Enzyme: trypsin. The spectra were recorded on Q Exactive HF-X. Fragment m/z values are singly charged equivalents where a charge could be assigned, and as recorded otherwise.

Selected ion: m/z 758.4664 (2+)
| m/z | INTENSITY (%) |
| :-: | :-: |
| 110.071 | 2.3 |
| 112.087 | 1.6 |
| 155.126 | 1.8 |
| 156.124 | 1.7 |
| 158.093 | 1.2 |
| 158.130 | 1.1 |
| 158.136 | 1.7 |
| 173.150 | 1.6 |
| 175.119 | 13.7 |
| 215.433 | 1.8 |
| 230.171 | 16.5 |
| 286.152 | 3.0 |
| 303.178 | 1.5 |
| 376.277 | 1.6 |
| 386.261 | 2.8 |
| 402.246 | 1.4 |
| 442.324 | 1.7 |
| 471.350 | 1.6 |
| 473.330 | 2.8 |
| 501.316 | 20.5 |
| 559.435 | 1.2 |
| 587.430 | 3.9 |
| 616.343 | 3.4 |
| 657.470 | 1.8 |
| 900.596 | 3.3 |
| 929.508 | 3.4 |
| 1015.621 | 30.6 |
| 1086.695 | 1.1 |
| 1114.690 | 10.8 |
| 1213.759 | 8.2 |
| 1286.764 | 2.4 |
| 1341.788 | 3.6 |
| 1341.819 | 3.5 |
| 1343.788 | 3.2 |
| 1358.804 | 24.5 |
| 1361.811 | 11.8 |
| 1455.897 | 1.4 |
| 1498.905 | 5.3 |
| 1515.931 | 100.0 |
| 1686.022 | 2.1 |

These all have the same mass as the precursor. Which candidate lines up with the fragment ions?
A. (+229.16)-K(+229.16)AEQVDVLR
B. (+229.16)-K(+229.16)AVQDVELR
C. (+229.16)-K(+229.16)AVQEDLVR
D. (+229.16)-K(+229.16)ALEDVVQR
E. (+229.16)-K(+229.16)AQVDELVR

Choice D, (+229.16)-K(+229.16)ALEDVVQR. Matched b and y ions per candidate: 4 for A, 4 for B, 4 for C, 12 for D and 4 for E.

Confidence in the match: firm
Fragment annotation: imm(R-NH3) 112.087; y1-NH3+ 158.093; y1+ 175.119; intact tag 230.171; y2-NH3+ 286.152; y2+ 303.178; y3+ 402.246; y4+ 501.316; a1+ 559.435; b1+ 587.430; y5+ 616.343; b4+ 900.596; y8+ 929.508; b5+ 1015.621; a6+ 1086.695; b6+ 1114.690; b7+ 1213.759; b8+ 1341.819; precursor+ 1515.931